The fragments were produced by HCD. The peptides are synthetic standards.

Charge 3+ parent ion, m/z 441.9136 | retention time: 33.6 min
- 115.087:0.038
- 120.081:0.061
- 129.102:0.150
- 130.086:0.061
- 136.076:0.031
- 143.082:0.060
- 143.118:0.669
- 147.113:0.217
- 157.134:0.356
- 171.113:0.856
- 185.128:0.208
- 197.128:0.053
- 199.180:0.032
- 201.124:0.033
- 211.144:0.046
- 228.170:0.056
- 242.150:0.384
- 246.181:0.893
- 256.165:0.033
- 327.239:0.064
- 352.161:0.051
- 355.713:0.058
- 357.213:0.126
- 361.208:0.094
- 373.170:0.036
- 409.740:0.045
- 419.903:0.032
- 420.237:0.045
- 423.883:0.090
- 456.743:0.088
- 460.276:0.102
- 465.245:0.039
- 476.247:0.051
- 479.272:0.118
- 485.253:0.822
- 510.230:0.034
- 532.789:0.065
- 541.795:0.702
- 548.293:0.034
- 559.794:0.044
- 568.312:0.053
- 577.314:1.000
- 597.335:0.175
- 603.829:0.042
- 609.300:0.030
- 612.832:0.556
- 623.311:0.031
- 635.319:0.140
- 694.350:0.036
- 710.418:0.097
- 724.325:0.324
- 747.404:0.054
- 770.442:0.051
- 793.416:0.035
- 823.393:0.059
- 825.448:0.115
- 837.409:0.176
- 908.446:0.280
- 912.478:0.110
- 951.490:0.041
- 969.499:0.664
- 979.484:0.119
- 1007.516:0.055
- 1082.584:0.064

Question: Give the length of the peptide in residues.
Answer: The peptide has 13 residues.

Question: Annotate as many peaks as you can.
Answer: int. AA-CO (115.087), y1-H2O (129.102), y1-NH3 (130.086), int. AA (143.082), a2 (143.118), y1 (147.113), int. AL-CO (157.134), b2 (171.113), int. AL (185.128), y2-H2O (228.170), b3 (242.150), y2 (246.181), int. AAL (256.165), int. HVD (352.161), y6 2+ (355.713), y3 (361.208), int. LGSD (373.170), y8 2+ (456.743), y4 (460.276), int. DLHV (465.245), y9-H2O 2+ (476.247), y9 2+ (485.253), y10-H2O 2+ (532.789), y10 2+ (541.795), y11-H2O 2+ (568.312), y11 2+ (577.314), y5 (597.335), y12-H2O 2+ (603.829), y12 2+ (612.832), y6 (710.418), y7 (825.448), y8 (912.478), y9-H2O (951.490), y9 (969.499), y10 (1082.584)

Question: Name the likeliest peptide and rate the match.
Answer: VAALGSDLHVDVK
Reliability: very strong